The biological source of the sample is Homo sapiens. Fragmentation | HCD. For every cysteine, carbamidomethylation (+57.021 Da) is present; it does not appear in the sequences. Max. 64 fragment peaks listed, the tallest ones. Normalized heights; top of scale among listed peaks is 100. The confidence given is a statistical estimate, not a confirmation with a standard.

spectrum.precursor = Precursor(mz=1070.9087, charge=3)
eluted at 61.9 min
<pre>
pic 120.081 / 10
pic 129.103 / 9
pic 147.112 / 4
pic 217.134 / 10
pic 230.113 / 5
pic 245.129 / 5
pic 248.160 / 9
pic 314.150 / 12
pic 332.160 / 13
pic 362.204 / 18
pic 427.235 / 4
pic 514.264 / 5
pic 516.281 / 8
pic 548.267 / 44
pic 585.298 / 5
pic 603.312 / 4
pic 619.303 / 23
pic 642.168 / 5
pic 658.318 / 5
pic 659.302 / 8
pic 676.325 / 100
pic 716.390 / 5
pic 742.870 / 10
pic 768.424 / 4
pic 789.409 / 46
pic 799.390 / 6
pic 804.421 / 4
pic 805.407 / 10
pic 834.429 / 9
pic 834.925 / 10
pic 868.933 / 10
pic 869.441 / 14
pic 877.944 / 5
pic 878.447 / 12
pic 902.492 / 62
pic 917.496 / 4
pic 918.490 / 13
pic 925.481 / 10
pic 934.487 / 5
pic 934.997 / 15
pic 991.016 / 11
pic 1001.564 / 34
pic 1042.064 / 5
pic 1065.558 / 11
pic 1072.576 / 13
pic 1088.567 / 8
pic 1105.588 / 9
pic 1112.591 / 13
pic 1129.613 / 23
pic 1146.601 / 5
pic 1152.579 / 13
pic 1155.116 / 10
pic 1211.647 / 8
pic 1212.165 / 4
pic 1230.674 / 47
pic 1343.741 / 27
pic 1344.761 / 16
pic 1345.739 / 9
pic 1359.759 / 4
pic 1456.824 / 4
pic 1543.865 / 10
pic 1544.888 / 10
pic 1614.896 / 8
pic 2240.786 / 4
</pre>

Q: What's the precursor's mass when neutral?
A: 3209.704 Da, from (m/z − 1.00728) × 3.

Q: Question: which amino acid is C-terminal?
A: Residue: lysine (K).

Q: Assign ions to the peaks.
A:
  147.11 y1
  248.16 y2
  362.20 y3
  548.27 y5
  619.30 y6
  676.33 y7
  789.41 y8
  902.49 y9
  1001.56 y10
  1129.61 y11
  1230.67 y12
  1343.74 y13
  1456.82 y14
  1543.87 y15
  1614.90 y16
  129.10 b2^2+
  918.49 b8
  1065.56 b9
  1152.58 b10
  834.43 b15^2+
  877.94 b16^2+
  934.49 b17^2+
  991.02 b18^2+
  1105.59 b20^2+
  1155.12 b21^2+
  1211.65 b22^2+
  658.32 y7-H2O
  659.30 y7-NH3
  1112.59 y11-NH3
  1088.57 b10-CH4SO
  868.93 b16-H2O^2+
  869.44 b16-NH3^2+
  925.48 b17-H2O^2+
  1146.60 b21-NH3^2+
  217.13 int PF-CO
  230.11 int TQ
  245.13 int PF
  314.15 int FSP-H2O
  332.16 int FSP
  516.28 int PFSIA
  603.31 int PFSIAS
  120.08 F immonium
  834.93 b15^2+ isotope

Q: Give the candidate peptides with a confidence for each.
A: KKVETNM[Oxidation]AFSPFSIASLLTQVLLGAGENTK
Est. probability: 99%
Not ruled out: none

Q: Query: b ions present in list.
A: b2, b8, b9, b10, b15, b16, b17, b18, b20, b21 and b22.

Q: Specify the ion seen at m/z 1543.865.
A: mz=1543.865; ion=y15; description=the last 15 residues (SLLTQVLLGAGENTK), charge 1+